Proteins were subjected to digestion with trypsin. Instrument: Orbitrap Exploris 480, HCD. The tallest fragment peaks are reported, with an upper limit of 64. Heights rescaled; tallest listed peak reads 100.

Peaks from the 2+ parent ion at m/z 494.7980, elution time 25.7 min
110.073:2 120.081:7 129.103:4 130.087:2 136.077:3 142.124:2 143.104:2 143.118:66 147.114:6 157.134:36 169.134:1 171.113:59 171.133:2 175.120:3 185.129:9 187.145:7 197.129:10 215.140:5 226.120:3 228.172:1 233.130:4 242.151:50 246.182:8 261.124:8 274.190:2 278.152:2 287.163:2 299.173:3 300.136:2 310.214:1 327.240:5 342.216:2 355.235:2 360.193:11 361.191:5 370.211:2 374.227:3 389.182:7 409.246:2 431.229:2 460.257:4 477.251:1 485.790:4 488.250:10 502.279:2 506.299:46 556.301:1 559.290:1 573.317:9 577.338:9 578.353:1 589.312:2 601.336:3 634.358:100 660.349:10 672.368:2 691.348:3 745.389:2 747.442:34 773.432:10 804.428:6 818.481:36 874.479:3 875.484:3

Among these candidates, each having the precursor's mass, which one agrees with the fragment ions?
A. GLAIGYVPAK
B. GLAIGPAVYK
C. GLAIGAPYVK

C
Counting the matched b and y ions gives 9 for A, 10 for B and 12 for C.

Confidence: confident, 99%
Labelled peaks: 147.11 y1; 246.18 y2; 409.25 y3; 506.30 y4; 577.34 y5; 634.36 y6; 747.44 y7; 374.23 y7 2+; 818.48 y8; 171.11 b2; 242.15 b3; 355.24 b4; 129.10 y1-H2O; 130.09 y1-NH3; 228.17 y2-H2O; 143.12 a2; 327.24 a4; 485.79 parent-H2O 2+; 157.13 int LA-CO; 185.13 int LA; 226.12 int GAP; 233.13 int PY-CO; 261.12 int PY; 360.19 int PYV; 389.18 int GAPY; 431.23 int APYV; 136.08 Y immonium